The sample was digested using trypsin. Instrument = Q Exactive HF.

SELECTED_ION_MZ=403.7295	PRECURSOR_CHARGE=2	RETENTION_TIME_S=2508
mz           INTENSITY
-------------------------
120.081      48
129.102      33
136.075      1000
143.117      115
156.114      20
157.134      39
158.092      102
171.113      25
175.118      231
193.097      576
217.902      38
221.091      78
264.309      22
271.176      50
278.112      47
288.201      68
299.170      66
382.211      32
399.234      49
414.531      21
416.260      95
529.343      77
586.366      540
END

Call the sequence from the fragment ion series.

The precursor appears at m/z 403.7295 with charge 2+; its neutral mass is 805.444 Da.

y ladder, starting at 19.018 for water plus a proton, read from the C-terminus:
y1 175.118: +156.100 = R
y2 288.201: +113.083 = L/I
y3 416.260: +128.059 = Q
y4 529.343: +113.083 = L/I
y5 586.366: +57.023 = G
Last y ion to whole peptide (MH+): 220.09 = perhaps G + Y (order unknown)

b ladder as read from the N-terminus, with a proton (1.007) as the base:
b2 221.091: +220.084 = perhaps G + Y (order unknown)
b3 278.112: +57.021 = G

Result: [220.084 Da]GLQLR, incomplete where a mass is shown. L is written for L/I.

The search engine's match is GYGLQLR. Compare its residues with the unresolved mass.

- GY: calculated 220.085, observed 220.084
Calculated mass 805.445 Da; observed 805.444 Da.

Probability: 0.99
Fragment assignments: imm(Y) 136.075, int. GL-CO 143.117, y1-NH3 158.092, int. GL 171.113, y1 175.118, a2 193.097, b2 221.091, y2-NH3 271.176, b3 278.112, y2 288.201, int. GLQ 299.170, y3-NH3 399.234, y3 416.260, y4 529.343, y5 586.366